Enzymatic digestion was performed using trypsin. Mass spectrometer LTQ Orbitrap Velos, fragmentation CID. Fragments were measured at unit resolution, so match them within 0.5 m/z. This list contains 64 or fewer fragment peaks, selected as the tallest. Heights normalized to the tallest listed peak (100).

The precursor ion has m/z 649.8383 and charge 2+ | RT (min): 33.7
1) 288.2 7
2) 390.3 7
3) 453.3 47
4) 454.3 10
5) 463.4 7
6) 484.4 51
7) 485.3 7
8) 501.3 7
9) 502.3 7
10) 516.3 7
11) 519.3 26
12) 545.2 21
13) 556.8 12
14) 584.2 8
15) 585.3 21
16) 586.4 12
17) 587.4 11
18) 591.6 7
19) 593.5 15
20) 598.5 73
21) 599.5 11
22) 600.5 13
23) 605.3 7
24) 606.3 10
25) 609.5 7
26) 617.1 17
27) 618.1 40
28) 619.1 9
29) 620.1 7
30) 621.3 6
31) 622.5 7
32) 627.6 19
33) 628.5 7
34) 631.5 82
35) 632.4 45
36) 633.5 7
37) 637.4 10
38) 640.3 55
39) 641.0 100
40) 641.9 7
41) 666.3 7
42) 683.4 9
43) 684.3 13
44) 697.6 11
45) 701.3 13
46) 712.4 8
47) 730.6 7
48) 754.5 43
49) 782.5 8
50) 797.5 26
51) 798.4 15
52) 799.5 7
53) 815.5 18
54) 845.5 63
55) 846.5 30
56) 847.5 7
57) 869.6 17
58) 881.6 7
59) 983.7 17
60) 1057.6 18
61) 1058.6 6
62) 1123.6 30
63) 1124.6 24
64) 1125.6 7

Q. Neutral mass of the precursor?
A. First m/z − 1.00728, then × 2: 1297.662 Da.

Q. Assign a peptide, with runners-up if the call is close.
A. VSENDGVNPVIR (99%)

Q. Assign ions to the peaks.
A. [(484.4, "y4"), (485.3, "y4 isotope"), (545.2, "b5"), (585.3, "b6-NH3"), (598.5, "y5"), (599.5, "y5 isotope"), (600.5, "y11++"), (641.0, "precursor-H2O++"), (683.4, "b7-H2O"), (684.3, "b7-NH3"), (697.6, "y6"), (701.3, "b7"), (754.5, "y7"), (797.5, "b8-H2O"), (815.5, "b8"), (869.6, "y8"), (983.7, "y9")]

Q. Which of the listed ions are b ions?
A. b5, b7 and b8.